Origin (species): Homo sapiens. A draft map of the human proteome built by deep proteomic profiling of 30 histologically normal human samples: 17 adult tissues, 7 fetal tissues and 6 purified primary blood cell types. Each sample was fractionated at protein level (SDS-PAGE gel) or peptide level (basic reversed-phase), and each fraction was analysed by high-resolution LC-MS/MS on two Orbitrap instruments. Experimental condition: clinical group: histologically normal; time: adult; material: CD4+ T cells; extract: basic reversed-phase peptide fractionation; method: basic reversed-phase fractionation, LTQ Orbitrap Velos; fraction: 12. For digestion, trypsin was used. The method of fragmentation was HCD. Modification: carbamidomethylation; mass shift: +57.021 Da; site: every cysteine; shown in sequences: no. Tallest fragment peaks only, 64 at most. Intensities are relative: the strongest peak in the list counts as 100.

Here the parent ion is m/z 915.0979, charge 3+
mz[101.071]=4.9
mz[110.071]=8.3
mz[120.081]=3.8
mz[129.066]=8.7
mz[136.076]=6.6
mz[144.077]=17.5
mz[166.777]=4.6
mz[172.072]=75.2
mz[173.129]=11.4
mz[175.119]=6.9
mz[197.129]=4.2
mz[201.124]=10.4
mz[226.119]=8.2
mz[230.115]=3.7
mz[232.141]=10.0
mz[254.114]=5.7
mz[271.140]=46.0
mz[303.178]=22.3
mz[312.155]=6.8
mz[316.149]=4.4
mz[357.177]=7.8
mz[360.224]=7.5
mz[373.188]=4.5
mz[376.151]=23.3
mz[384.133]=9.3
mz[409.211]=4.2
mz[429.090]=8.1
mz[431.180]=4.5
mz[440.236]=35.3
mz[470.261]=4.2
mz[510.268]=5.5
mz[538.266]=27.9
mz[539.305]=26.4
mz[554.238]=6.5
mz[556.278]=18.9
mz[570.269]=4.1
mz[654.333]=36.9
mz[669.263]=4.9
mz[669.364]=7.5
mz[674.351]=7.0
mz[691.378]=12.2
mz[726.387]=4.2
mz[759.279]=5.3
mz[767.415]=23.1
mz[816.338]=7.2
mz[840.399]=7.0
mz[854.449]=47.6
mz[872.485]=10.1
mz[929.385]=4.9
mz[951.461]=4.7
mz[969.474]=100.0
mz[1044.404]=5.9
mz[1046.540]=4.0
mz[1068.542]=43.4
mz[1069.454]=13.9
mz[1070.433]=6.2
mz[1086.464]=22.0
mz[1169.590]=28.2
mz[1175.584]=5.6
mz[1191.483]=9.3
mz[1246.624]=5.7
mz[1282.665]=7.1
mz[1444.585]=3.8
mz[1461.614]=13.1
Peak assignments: 175.119 = y(1); 232.141 = y(2); 303.178 = y(3); 440.236 = y(4); 539.305 = y(5); 654.333 = y(6); 767.415 = y(7); 854.449 = y(8); 969.474 = y(9); 1068.542 = y(10); 1169.590 = y(11); 1282.665 = y(12); 172.072 = b(1); 271.140 = b(2); 840.399 = b(7); 1086.464 = b(9); 1461.614 = b(12); 951.461 = y(9)-H2O; 254.114 = b(2)-NH3; 1444.585 = b(12)-NH3; 144.077 = a(1); 129.066 = int AG; 173.129 = int TV-CO; 201.124 = int TV; 316.149 = int TVD; 376.151 = int DPY; 384.133 = int HMD; 431.180 = int DSLD; 101.071 = imm. Q; 110.071 = imm. H; 120.081 = imm. F; 136.076 = imm. Y
Best candidate: [Carbamyl]-QVFDGLHMDPYDLTVDSLDVHAGR [0.99]
PTMs: carbamylation on the N-terminus | Elemental formula: C119H179N33O40S | Error: +0.4 ppm | Explained intensity: 74% | Source protein: AMP deaminase 3 (AMPD3, Q01432) | Organism: Homo sapiens | Measured neutral mass: 2742.272 Da